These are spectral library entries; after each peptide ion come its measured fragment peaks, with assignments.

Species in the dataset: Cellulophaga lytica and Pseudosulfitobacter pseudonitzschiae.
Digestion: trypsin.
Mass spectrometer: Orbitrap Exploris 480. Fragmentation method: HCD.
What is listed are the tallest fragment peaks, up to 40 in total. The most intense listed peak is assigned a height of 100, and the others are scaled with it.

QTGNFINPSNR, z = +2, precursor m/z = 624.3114
101.071 9 a(1)
129.102 17
136.076 33
147.113 11
175.119 17 y(1)
181.097 14
185.092 12 int PS
199.181 30
200.140 8
212.103 13 b(2)-H2O
230.114 12 b(2)
292.130 12
339.126 10
356.157 9
384.152 21 b(4)-NH3
473.247 80 y(4)
486.198 10
531.220 47 b(5)-NH3
559.317 21
570.264 8 y(5)-NH3
587.290 86 y(5)
599.282 14
606.302 14
606.795 19
614.832 27
615.308 100 precursor-H2O^2
700.375 51 y(6)
702.417 12
738.382 9
778.392 8
815.500 12
847.443 33 y(7)
907.446 9
951.489 12
955.474 16
961.484 11 y(8)
1018.507 50 y(9)
1022.464 61
1119.555 13 y(10)
1135.554 11
Confidence: 99%

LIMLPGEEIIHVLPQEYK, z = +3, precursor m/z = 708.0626
104.053 6 imm M
120.081 12
129.102 9 y(1)-H2O
136.076 4 imm Y
147.113 5 y(1)
157.134 5
185.129 4
199.181 49 a(2)
217.137 17 int IM-CO
219.151 9
227.176 49 b(2)
233.165 5
245.132 8 int IM
247.145 7
310.176 13 y(2)
313.195 7
358.215 28 b(3)
413.166 12 int PGEE
498.255 4
507.277 4 y(8)^2
526.251 14 int PGEEI
551.297 9
639.336 8 int PGEEII
664.331 36 y(5)
744.936 7
776.389 7
777.412 17 y(6)
807.907 9
811.433 6
826.439 100 y(14)^2
846.949 8
875.459 10
876.481 13 y(7)
881.943 6
882.986 11 y(15)^2
948.494 11 y(16)^2
988.540 17 b(17)^2
1013.540 22 y(8)
1126.626 14 y(9)
1342.707 5
Confidence: 99%

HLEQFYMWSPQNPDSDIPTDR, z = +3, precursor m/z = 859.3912
110.071 6 imm H
115.087 7
130.065 23
136.076 9 imm Y
159.092 35 imm W
175.119 14 y(1)
226.119 30 int PQ
251.150 9 b(2)
312.168 6
340.162 33 int PQN
415.146 9 int PDSD
427.194 9 int SPQN
488.247 83 y(4)
508.241 32
601.330 34 y(5)
655.320 25 b(5)
669.304 12 y(12)-NH3^2
677.816 46 y(12)^2
716.358 6 y(6)
721.330 8 y(13)^2
754.299 7
790.388 6 a(6)
803.388 27 y(7)
818.384 39 b(6)
918.418 14 y(8)
949.425 50 b(7)
1015.469 100 y(9)
1075.471 8
1093.484 9 b(18)^2
1107.509 6 a(8)
1129.513 37 y(10)
1135.504 25 b(8)
1204.524 15 b(9)-H2O
1222.535 47 b(9)
1240.562 7
1257.579 6 y(11)
1268.537 9
1354.625 27 y(12)
1441.655 8 y(13)
1561.679 6 b(12)
Confidence: 99%

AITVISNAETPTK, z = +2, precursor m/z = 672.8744
129.102 23 y(1)-H2O
147.113 7 y(1)
157.134 62 a(2)
159.113 16
173.129 32 int TV-CO
175.119 4
185.129 42 b(2)
187.108 5
201.123 26 int TV
242.149 4
248.162 4 y(2)
268.166 47 b(3)-H2O
286.176 42 b(3)
314.208 6 int ITV
327.202 4 y(3)-H2O
339.240 10
345.214 50 y(3)
357.250 8 a(4)
367.234 43 b(4)-H2O
385.245 23 b(4)
446.261 27 y(4)
494.280 10
546.299 4
575.305 9 y(5)
646.343 12 y(6)
711.367 5
730.416 5
760.384 23 y(7)
794.688 4
824.396 4
829.409 5 y(8)-H2O
832.914 5
847.417 100 y(8)
864.107 6
864.443 6
896.958 4
942.490 7 y(9)-H2O
960.501 92 y(9)
1059.569 26 y(10)
1160.617 41 y(11)
Confidence: 99%

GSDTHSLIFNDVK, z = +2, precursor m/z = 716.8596
110.071 25 imm H
120.081 14 imm F
129.102 31 y(1)-H2O
130.086 24 y(1)-NH3
147.113 66 y(1)
239.113 13 int TH
246.181 91 y(2)
361.206 16 y(3)
377.146 25 int FND
452.188 14
470.199 35 a(5)
475.252 18 y(4)
480.186 18 b(5)-H2O
498.194 38 b(5)
527.788 17 y(9)-H2O^2
536.793 45 y(9)^2
567.211 13 b(6)-H2O
578.307 10 y(10)-H2O^2
585.227 38 b(6)
587.315 29 y(10)^2
594.275 10 b(11)^2
622.320 44 y(5)
644.821 10
670.319 11 a(7)
680.301 33 b(7)-H2O
698.313 45 b(7)
698.850 10
699.332 15
707.852 52 precursor-H2O^2
735.402 32 y(6)
793.387 18 b(8)-H2O
811.395 72 b(8)
827.396 13
848.491 40 y(7)
935.521 100 y(8)
958.459 24 b(9)
1072.570 30 y(9)
1169.523 12 b(11)-H2O
1187.533 79 b(11)
1286.611 14 b(12)
Confidence: 99%